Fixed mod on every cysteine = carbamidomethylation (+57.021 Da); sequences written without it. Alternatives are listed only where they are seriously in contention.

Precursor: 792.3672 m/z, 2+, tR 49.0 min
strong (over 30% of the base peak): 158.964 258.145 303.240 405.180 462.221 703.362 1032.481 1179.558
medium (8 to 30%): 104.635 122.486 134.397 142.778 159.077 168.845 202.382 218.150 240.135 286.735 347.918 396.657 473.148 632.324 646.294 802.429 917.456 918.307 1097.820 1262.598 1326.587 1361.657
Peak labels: b2+ = 159.077 | y2+ = 218.150 | b3-H2O+ = 240.135 | b3+ = 258.145 | b4+ = 405.180 | y4+ = 462.221 | y6+ = 632.324 | y7+ = 703.362 | y8+ = 802.429 | y9+ = 917.456 | y10+ = 1032.481 | y11+ = 1179.558 | y12-CH4SO+ = 1262.598 | y12+ = 1326.587 | y13-CH4SO+ = 1361.657
Possible identities:
1) TGVM(ox)FDDVAGIDEAK [very high]
Modified residues: oxidation on M4; Chemical formula: C67H106N16O26S; Monoisotopic mass: 1582.7185 Da; Precursor neutral mass: 1582.720 Da

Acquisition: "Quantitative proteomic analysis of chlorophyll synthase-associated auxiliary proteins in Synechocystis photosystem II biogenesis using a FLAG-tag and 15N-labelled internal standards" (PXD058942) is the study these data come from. The origin of the sample is Synechocystis sp. PCC 6803. Recorded for this sample: strain: FLAG-ChlG/ΔchlG/ΔhliC; genotype: FLAG-tagged ChlG, chlG deletion, hliC knockout; material: thylakoid membranes; treatment: high light (300 µmol photons m-2 s-1); time: 2 h high light; medium: BG11; extract: anti-FLAG pulldown of FLAG-ChlG complexes. The sample was digested using trypsin. Instrument: Q Exactive HF.